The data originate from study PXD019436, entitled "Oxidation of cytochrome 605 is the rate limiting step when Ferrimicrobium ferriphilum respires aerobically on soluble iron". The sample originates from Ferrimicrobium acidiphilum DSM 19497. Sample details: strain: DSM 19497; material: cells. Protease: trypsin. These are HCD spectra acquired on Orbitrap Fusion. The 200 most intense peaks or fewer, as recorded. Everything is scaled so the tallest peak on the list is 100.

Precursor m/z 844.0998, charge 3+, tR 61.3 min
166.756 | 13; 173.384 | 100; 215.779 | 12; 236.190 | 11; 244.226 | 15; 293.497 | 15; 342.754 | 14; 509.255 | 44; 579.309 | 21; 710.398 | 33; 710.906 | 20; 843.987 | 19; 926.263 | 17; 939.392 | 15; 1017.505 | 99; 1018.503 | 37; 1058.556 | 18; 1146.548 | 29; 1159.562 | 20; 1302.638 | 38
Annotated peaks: y8 (1017.505), y8^2+ (509.255), y9 +E (1146.548), y11 +GV (1302.638), b11 (1058.556), y8 isotope (1018.503)
Interpretation: VLDGAVAVFDAVAGVEPQ[+0.9840]TETVWR (prob. 50%) / something else (prob. 50%)
Precursor neutral mass: 2529.278 Da